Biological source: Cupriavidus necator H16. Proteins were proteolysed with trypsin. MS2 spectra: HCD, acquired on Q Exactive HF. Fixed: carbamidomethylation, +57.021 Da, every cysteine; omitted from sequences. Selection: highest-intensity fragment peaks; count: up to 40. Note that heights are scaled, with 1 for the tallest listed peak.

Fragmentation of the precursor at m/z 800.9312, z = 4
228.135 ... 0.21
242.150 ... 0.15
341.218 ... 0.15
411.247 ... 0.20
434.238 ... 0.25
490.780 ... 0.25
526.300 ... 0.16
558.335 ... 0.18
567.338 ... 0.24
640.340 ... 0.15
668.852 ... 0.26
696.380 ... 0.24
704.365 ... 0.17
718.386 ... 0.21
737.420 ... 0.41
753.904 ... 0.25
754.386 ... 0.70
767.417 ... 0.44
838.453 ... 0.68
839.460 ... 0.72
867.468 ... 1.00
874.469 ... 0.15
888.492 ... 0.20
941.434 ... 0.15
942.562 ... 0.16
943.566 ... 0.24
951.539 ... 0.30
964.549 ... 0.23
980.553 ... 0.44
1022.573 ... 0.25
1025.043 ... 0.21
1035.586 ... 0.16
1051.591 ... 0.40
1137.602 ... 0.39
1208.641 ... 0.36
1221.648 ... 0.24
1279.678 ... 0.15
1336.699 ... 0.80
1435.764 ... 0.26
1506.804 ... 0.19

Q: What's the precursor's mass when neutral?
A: Take the m/z, subtract 1.00728, multiply what remains by 4, and you get 3199.696 Da.

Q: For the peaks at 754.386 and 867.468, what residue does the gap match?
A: Taking the difference yields 113.082, in agreement with leucine or isoleucine (L/I), residue mass 113.084.

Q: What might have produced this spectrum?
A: TNRPDAVILATGSEVGLAVGAADALAAEGVHVR - 0.99

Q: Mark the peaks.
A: 867.468 (b8+), 1336.699 (y14+), 839.460 (y8+ isotope), 754.386 (b7+), 838.453 (y8+), 767.417 (y7+), 980.553 (b9+), 1051.591 (b10+), 1137.602 (y11+), 1208.641 (y12+), 951.539 (y9+), 1435.764 (y15+), 668.852 (y14++), 753.904 (y16++), 490.780 (b9++), 1022.573 (y10+), 434.238 (b8++), 567.338 (y5+), 696.380 (y6+), 718.386 (y15++), 1025.043 (y22++), 228.135 (internal AVG), 411.247 (y3+), 888.492 (y19++), 1506.804 (y16+), 704.365 (b14-H2O++), 526.300 (b10++), 242.150 (internal GLA), 640.340 (y13++), 341.218 (internal VGLA), 1279.678 (y13+), 874.469 (b18-H2O++)
Probable co-eluting peptide: GEANLLVCPNIDAANISYNLLK [z=3] - 737.420 (y6+), 964.549 (y8+), 1035.586 (y9+), 1221.648 (y11+)